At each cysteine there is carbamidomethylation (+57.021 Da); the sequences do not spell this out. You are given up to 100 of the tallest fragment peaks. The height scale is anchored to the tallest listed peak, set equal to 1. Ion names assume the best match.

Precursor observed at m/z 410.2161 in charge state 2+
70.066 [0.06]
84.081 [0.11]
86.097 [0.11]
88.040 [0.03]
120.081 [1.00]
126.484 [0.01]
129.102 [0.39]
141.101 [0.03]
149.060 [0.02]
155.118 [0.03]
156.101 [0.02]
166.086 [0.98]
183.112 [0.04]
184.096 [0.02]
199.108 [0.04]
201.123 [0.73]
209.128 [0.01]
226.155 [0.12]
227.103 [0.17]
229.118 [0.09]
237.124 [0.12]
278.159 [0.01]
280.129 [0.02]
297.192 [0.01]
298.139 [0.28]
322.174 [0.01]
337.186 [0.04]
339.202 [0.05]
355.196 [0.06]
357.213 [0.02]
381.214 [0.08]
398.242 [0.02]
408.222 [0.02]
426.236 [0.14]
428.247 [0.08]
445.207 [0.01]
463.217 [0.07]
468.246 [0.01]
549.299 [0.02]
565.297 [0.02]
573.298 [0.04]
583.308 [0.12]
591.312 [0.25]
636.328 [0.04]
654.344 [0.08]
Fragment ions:
* 166.086 = y1
* 237.124 = y2
* 463.217 = y4
* 591.312 = y5
* 229.118 = b2
* 357.213 = b3
* 583.308 = b5
* 654.344 = b6
* 445.207 = y4-H2O
* 573.298 = y5-H2O
* 339.202 = b3-H2O
* 565.297 = b5-H2O
* 636.328 = b6-H2O
* 88.040 = a1
* 201.123 = a2
* 199.108 = internal-PE-CO
* 226.155 = internal-KP
* 227.103 = internal-PE
* 280.129 = internal-PEA-H2O
* 298.139 = internal-PEA
* 337.186 = internal-KPE-H2O
* 355.196 = internal-KPE
* 426.236 = internal-KPEA
* 70.066 = immonium P
* 84.081 = immonium K-NH3
* 86.097 = immonium L/I
* 120.081 = immonium F
ID: DLKPEAF (0.85)
Elemental formula: C38H58N8O12
Calculated mass: 818.4174 Da
Precursor error: +0.3 ppm
Matched intensity: 85%
Cleavages seen: 4 of 6
Source protein: Vacuolar aminopeptidase 1 (SMACR_04402, A0A8S8ZKZ4)
Location: 55-61
Precursor neutral mass: 818.418 Da
Termini: one end was not made by the enzyme
Order not shown by the fragments: D1-L2, P4-E5

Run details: The specimen is from Sordaria macrospora. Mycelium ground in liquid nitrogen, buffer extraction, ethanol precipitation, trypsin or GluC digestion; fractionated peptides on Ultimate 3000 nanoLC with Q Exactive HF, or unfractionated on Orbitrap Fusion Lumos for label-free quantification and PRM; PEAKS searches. The proteins were cleaved with trypsin.